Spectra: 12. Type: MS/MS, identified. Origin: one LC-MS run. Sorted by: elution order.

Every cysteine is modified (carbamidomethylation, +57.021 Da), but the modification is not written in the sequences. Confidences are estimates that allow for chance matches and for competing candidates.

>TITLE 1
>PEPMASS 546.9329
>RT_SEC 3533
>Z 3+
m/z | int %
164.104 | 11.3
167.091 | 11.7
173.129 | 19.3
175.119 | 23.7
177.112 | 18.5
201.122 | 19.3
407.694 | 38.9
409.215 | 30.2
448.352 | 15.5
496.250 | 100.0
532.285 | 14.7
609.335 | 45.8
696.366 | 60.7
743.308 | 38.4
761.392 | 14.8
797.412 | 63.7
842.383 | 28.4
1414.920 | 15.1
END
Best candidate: FDAHSQGVTSLSFSR, probability 99%
Intensity explained: 75%
Residues whose order the peaks leave open: F1-G7, F13-S14
Assigned peaks: y1 at 175.119; y3 at 409.215; y4 at 496.250; y5 at 609.335; y6 at 696.366; y7 at 797.412; b7 at 743.308; b8 at 842.383; int(VT-CO) at 173.129; int(VT) at 201.122

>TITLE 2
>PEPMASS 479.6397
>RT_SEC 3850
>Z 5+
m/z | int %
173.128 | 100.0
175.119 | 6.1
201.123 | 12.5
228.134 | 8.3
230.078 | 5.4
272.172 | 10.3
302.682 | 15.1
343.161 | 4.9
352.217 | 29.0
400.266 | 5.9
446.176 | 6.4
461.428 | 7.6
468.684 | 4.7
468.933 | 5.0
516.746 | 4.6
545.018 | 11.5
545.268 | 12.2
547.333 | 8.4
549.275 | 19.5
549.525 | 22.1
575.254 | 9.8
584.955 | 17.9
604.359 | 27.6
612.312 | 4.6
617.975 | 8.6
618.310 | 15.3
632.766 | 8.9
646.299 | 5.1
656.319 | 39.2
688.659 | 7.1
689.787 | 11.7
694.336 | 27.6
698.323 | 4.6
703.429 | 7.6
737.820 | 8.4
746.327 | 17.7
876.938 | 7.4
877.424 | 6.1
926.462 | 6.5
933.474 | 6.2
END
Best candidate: SILNDVARPHNEDDDVGFKPR, probability 99%
Intensity explained: 68%
Residues whose order the peaks leave open: S1-I2, A7-H10, N11-D13
Assigned peaks: y1 at 175.119; y2 at 272.172; y3 at 400.266; y4 at 547.333; y5 at 604.359; y5²⁺ at 302.682; y6 at 703.429; y6²⁺ at 352.217; y8 at 933.474; y11²⁺ at 646.299; y15²⁺ at 876.938; y15³⁺ at 584.955; y16²⁺ at 926.462; y16³⁺ at 617.975; y17³⁺ at 656.319; y18³⁺ at 694.336; b2 at 201.123; a2 at 173.128; int(LN) at 228.134; int(ND) at 230.078; int(LND) at 343.161; y16³⁺ isotope at 618.310

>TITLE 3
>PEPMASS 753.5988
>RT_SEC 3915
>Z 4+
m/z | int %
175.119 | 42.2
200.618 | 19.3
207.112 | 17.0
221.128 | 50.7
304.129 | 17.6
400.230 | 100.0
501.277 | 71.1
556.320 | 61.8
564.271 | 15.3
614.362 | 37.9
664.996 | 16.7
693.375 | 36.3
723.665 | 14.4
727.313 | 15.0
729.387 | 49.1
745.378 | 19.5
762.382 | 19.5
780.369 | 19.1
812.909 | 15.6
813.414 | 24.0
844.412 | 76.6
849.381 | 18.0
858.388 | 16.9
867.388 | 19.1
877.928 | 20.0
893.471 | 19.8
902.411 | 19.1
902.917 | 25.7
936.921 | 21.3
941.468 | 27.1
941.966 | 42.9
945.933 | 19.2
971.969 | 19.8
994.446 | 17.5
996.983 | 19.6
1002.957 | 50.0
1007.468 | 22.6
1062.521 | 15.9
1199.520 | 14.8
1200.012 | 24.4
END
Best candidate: FSSLEKPQFDHQNSSASNYDDLTPQR, probability 90%
Intensity explained: 58%
Residues whose order the peaks leave open: F1-E5, K6-A16, P24-Q25
Assigned peaks: y1 at 175.119; y3 at 400.230; y3²⁺ at 200.618; y4 at 501.277; y5 at 614.362; y6 at 729.387; y7 at 844.412; y8 at 1007.468; b5 at 564.271; b16²⁺ at 902.411; b17²⁺ at 945.933; b18²⁺ at 1002.957; b21²⁺ at 1199.520; b3-H2O at 304.129; b15-NH3²⁺ at 858.388; b17-H2O²⁺ at 936.921; b18-NH3²⁺ at 994.446; a2 at 207.112; b16²⁺ isotope at 902.917; b21²⁺ isotope at 1200.012

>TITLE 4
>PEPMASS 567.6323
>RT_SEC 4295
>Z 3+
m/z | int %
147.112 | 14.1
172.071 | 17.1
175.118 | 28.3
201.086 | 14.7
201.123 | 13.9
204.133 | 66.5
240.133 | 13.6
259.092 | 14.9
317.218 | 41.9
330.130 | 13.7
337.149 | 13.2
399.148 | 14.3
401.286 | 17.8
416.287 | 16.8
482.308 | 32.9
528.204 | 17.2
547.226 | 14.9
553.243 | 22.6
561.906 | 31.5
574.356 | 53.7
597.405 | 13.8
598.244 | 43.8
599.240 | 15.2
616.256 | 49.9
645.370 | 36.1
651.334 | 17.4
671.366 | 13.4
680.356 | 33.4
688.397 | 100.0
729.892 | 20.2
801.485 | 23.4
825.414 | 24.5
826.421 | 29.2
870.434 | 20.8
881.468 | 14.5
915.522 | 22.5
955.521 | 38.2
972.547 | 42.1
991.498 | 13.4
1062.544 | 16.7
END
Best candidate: QSAEEAIGNLNGTVIGK, probability 99%
Intensity explained: 58%
Residues whose order the peaks leave open: Q1-A6, G12-T13
Assigned peaks: y1 at 147.112; y2 at 204.133; y3 at 317.218; y4 at 416.287; y6 at 574.356; y7 at 688.397; y8 at 801.485; y9 at 915.522; y10 at 972.547; b6 at 616.256; y7-NH3 at 671.366; y10-NH3 at 955.521; b4-NH3 at 399.148; b6-H2O at 598.244; int(GN) at 172.071; int(AE) at 201.086; int(TV) at 201.123; int(EE) at 259.092; int(AEE) at 330.130

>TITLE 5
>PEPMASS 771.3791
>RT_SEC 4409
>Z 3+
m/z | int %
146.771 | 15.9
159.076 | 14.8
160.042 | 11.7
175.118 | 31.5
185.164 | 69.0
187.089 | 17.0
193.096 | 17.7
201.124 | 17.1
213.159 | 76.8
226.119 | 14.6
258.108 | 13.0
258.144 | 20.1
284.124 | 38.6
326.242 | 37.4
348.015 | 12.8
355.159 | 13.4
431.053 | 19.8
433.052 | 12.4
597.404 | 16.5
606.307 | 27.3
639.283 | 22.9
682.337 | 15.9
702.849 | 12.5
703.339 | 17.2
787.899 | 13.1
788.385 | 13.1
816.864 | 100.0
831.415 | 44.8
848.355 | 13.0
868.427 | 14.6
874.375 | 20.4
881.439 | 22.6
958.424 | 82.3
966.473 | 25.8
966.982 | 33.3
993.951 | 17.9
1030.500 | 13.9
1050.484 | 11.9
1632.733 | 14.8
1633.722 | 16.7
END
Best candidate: VILAPADPSDEAQHWYKDEK, probability 90%
Intensity explained: 54%
Residues whose order the peaks leave open: V1-I2, P5-A6, P8-H14, Y16-K20
Assigned peaks: y5 at 682.337; y6 at 868.427; y13 at 1632.733; y13²⁺ at 816.864; y14²⁺ at 874.375; y16²⁺ at 958.424; y17²⁺ at 993.951; y18²⁺ at 1050.484; b2 at 213.159; b3 at 326.242; y2-H2O at 258.144; y3-H2O²⁺ at 187.089; a2 at 185.164; int(PAD) at 284.124; int(APAD) at 355.159

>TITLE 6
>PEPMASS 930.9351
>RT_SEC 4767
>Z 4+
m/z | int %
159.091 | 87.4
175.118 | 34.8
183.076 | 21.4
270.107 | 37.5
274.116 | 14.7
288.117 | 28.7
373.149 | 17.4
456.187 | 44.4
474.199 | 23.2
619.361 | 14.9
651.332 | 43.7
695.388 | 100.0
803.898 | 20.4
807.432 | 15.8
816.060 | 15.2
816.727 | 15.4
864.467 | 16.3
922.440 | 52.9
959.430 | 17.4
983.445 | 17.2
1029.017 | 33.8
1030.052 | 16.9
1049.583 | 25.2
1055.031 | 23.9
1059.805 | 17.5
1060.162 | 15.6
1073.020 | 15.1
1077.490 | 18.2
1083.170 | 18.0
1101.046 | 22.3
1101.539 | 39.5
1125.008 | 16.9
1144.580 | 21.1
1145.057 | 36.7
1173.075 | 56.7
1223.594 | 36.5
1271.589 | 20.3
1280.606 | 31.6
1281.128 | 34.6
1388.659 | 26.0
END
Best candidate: (+42.01)-SASWADVADSENTGSGSSNQNSHPSRPAYVPPHLR, probability 90%
Intensity explained: 65%
Residues whose order the peaks leave open: S1-S3, A5-D9, S10-E11, G14-S15, G16-S17, S18-Q20, S22-H23, P24-R26, P27-V30, P31-L34
Assigned peaks: y1 at 175.118; y5 at 619.361; y9 at 1049.583; y12²⁺ at 695.388; y14²⁺ at 807.432; y15²⁺ at 864.467; y18²⁺ at 1029.017; y20²⁺ at 1101.046; y22²⁺ at 1173.075; y23²⁺ at 1223.594; y23³⁺ at 816.060; y24²⁺ at 1280.606; y26²⁺ at 1388.659; y31³⁺ at 1083.170; b3 at 288.117; b4 at 474.199; b2-H2O at 183.076; b3-H2O at 270.107; b4-H2O at 456.187; int(SW) at 274.116; int(WAD) at 373.149; imm W at 159.091; y20²⁺ isotope at 1101.539

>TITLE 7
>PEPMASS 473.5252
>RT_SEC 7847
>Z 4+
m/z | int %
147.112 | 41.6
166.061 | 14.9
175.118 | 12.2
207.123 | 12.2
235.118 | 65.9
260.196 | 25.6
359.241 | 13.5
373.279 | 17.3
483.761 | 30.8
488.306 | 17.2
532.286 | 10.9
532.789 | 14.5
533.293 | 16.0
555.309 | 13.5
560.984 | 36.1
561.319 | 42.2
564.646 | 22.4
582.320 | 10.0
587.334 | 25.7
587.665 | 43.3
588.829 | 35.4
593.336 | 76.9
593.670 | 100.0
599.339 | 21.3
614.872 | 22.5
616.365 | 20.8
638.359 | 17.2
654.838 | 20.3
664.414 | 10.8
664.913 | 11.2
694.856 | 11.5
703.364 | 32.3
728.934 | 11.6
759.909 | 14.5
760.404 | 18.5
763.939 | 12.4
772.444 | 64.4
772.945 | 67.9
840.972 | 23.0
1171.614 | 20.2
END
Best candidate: LPHSEVLRPFVQDLLK, probability 99%
Intensity explained: 68%
Residues whose order the peaks leave open: E5-V6, L7-F10
Assigned peaks: y1 at 147.112; y2 at 260.196; y3 at 373.279; y4 at 488.306; y5 at 616.365; y10²⁺ at 614.872; y12²⁺ at 728.934; y13²⁺ at 772.444; y14²⁺ at 840.972; y14³⁺ at 560.984; y15³⁺ at 593.336; b10²⁺ at 588.829; b11²⁺ at 638.359; b13²⁺ at 759.909; y5-NH3 at 599.339; int(PH-CO) at 207.123; int(PH) at 235.118; y14³⁺ isotope at 561.319; y15³⁺ isotope at 593.670; b13²⁺ isotope at 760.404; y13²⁺ isotope at 772.945

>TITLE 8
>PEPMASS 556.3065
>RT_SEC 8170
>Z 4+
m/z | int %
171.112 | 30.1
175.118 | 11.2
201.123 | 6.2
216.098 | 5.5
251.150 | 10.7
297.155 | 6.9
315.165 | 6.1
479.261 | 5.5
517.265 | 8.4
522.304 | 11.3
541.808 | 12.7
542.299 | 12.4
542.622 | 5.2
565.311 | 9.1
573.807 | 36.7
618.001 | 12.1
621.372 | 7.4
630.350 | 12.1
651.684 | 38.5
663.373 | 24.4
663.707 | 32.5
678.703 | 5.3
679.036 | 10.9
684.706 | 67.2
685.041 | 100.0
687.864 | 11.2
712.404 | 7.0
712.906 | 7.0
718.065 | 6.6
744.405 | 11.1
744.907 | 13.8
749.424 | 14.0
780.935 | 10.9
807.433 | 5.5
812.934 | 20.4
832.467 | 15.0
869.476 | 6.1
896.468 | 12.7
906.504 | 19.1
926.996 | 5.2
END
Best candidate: AVVTNLHLLDLHM(+15.99)QVSLFR, probability 99%
Intensity explained: 77%
Residues whose order the peaks leave open: A1-V2, L9-D10, S16-F18
Assigned peaks: y1 at 175.118; y4 at 522.304; y5 at 621.372; y6 at 749.424; y7 at 896.468; y8²⁺ at 517.265; y9²⁺ at 573.807; y11²⁺ at 687.864; y12²⁺ at 744.405; y13²⁺ at 812.934; y14²⁺ at 869.476; y15³⁺ at 618.001; y16³⁺ at 651.684; y17³⁺ at 684.706; b2 at 171.112; y7-CH4SO at 832.467; y9-CH4SO²⁺ at 541.808; y12-CH4SO²⁺ at 712.404; y13-CH4SO²⁺ at 780.935; int(VT) at 201.123; int(TN) at 216.098; int(LH) at 251.150; int(VTN-H2O) at 297.155; int(VTN) at 315.165; int(HLLD) at 479.261; y17³⁺ isotope at 685.041; y12-CH4SO²⁺ isotope at 712.906; y12²⁺ isotope at 744.907

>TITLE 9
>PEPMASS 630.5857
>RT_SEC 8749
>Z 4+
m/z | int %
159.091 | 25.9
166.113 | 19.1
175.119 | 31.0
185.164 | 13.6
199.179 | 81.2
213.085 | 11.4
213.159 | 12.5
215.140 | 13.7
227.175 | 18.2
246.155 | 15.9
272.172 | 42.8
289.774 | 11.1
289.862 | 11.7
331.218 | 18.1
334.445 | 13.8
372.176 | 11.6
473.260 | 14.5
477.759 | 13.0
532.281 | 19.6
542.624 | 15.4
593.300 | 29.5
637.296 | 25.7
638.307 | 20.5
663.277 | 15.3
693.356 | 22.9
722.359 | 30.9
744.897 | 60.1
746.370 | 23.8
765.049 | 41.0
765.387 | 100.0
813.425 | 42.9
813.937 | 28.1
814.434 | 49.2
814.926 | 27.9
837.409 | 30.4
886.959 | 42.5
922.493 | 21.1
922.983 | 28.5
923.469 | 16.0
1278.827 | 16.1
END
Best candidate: LIGASSFAFHPTLEWIFVGDRR, probability 90%
Intensity explained: 52%
Residues whose order the peaks leave open: G3-A4, S6-F7, P11-D20
Assigned peaks: y1 at 175.119; y2 at 331.218; y2²⁺ at 166.113; y12²⁺ at 744.897; y13²⁺ at 813.425; y13³⁺ at 542.624; y14²⁺ at 886.959; y15²⁺ at 922.493; y17³⁺ at 693.356; y18³⁺ at 722.359; y20³⁺ at 765.049; b2 at 227.175; a2 at 199.179; imm W at 159.091; y20³⁺ isotope at 765.387

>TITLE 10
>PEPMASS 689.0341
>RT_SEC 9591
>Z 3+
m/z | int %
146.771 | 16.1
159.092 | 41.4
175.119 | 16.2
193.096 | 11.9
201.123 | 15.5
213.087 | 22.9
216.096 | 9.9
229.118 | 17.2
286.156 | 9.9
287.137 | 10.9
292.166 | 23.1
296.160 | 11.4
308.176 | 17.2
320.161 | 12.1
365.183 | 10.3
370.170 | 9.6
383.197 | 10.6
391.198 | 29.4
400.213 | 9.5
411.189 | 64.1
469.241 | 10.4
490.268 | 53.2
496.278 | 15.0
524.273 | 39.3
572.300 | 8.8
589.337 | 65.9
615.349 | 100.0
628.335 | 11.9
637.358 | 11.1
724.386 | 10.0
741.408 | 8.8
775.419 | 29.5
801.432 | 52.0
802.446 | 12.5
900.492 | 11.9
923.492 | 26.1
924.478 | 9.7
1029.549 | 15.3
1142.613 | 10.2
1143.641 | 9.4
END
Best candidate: (-17.03)-QALDLLSQALEVWPSANVK, probability 99%
Intensity explained: 58%
Residues whose order the peaks leave open: Q1-L3, Q8-A9, P14-K19
Assigned peaks: y6 at 615.349; y6²⁺ at 308.176; y7 at 801.432; y8 at 900.492; y9 at 1029.549; y10 at 1142.613; b3 at 296.160; b4 at 411.189; b5 at 524.273; b6 at 637.358; b7 at 724.386; b9 at 923.492; a4 at 383.197; a5 at 496.278; int(LS) at 201.123; int(LD) at 229.118; int(VW) at 286.156; int(SQA) at 287.137; int(PSAN) at 370.170; int(PSANV) at 469.241; imm W at 159.092

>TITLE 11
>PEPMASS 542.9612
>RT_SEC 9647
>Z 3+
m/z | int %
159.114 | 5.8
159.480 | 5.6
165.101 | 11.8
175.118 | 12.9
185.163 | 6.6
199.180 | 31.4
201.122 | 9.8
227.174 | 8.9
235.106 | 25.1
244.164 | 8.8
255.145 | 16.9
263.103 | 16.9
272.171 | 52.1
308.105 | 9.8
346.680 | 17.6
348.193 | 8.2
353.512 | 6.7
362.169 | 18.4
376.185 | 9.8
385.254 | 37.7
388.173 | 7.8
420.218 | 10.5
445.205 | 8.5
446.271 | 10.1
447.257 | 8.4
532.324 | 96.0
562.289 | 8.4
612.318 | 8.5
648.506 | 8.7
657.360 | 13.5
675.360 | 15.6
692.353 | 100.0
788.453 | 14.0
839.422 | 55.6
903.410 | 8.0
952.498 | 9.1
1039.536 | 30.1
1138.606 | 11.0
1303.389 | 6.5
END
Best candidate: LLDFVSLFCFIPR, probability 99%
Intensity explained: 83%
Residues whose order the peaks leave open: D3-F4
Assigned peaks: y1 at 175.118; y2 at 272.171; y3 at 385.254; y4 at 532.324; y5 at 692.353; y5²⁺ at 346.680; y6 at 839.422; y6²⁺ at 420.218; y7 at 952.498; y8 at 1039.536; y9 at 1138.606; b2 at 227.174; b7 at 788.453; y2-NH3 at 255.145; b6-H2O at 657.360; a2 at 199.180; int(SL) at 201.122; int(DF-CO) at 235.106; int(DF) at 263.103; int(FC) at 308.105; int(SLF) at 348.193; int(DFV) at 362.169; int(LDF) at 376.185; int(FVSL) at 447.257

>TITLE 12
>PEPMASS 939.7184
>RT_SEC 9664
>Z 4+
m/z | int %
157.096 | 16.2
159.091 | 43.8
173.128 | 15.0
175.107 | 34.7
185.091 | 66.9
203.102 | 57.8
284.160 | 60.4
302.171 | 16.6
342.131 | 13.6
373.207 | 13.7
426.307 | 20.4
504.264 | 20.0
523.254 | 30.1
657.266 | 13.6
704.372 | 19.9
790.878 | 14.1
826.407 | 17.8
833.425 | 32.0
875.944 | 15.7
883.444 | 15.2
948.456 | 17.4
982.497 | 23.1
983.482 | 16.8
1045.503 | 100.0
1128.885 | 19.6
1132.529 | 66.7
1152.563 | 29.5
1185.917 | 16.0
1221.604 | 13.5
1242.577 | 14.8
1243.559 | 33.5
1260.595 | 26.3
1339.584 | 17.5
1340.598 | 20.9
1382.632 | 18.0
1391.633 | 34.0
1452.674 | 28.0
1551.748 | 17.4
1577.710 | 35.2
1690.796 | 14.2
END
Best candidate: TTVACECVYVRAMVIKALIWMQSPDESLDELK, probability 90%
Intensity explained: 71%
Residues whose order the peaks leave open: C5-L18, S27-L28, D29-K32
Assigned peaks: y4 at 504.264; y6 at 704.372; y7 at 833.425; y8 at 948.456; y9 at 1045.503; y9²⁺ at 523.254; y10 at 1132.529; y11 at 1260.595; y12 at 1391.633; y13 at 1577.710; y14 at 1690.796; b2 at 203.102; b3 at 302.171; b4 at 373.207; y11-H2O at 1242.577; y11-NH3 at 1243.559; b2-H2O at 185.091; b3-H2O at 284.160; a2 at 175.107; int(PDE) at 342.131; int(IKAL) at 426.307; int(PDESLD) at 657.266; imm W at 159.091

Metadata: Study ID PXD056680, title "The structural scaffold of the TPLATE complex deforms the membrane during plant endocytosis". The biological material was derived from Arabidopsis thaliana. The study determines the structure and flexibility of the plant TPLATE endocytic complex by integrative structural approaches including crosslinking mass spectrometry. Cleaved with trypsin.